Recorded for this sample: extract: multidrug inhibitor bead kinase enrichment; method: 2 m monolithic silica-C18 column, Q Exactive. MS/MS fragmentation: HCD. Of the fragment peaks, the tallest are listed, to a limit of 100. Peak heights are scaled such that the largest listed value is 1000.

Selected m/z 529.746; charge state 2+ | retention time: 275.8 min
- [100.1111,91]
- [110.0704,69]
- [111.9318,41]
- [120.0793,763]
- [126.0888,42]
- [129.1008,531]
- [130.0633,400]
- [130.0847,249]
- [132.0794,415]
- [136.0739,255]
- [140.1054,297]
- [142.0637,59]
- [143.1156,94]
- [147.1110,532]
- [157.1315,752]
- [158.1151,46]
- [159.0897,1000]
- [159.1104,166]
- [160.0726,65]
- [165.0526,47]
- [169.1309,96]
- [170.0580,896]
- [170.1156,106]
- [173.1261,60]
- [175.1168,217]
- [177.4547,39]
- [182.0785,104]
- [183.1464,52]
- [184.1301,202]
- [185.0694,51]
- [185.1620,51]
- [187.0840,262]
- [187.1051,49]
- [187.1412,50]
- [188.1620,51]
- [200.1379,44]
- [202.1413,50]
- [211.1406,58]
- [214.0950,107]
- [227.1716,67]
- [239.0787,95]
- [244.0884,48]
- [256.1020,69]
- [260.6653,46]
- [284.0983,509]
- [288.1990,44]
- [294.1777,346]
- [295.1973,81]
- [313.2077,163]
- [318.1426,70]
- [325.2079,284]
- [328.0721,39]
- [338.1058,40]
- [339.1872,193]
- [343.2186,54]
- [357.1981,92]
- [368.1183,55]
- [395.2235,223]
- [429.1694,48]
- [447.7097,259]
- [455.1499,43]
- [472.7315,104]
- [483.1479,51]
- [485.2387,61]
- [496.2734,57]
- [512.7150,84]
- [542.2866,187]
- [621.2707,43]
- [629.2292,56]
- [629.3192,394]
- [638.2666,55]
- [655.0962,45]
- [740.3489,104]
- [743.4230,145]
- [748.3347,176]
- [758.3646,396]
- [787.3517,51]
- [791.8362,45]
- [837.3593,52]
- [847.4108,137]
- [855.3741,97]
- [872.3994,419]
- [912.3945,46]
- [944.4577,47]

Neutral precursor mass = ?
It is 1057.477 Da, since (m/z − 1.00728) × 2 gives that value.

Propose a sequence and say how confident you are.
WNESFTFK
How sure: 99%

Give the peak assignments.
120.08 -> Imm-F, 129.10 -> y1-H2O, 130.08 -> y1-NH3, 147.11 -> y1, 159.09 -> Imm-W, 284.10 -> b2-NH3, 294.18 -> y2, 395.22 -> y3, 542.29 -> y4, 629.32 -> y5, 740.35 -> y6-H2O, 758.36 -> y6, 855.37 -> y7-NH3, 872.40 -> y7, 912.39 -> b7

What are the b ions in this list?
b7.

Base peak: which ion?
m/z 159.0897 = Imm-W; the immonium ion of tryptophan.

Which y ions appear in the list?
y1, y2, y3, y4, y5, y6 and y7.

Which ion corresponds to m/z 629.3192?
Peak m/z 629.3192 -> y5: the last 5 residues (SFTFK), charge 1+.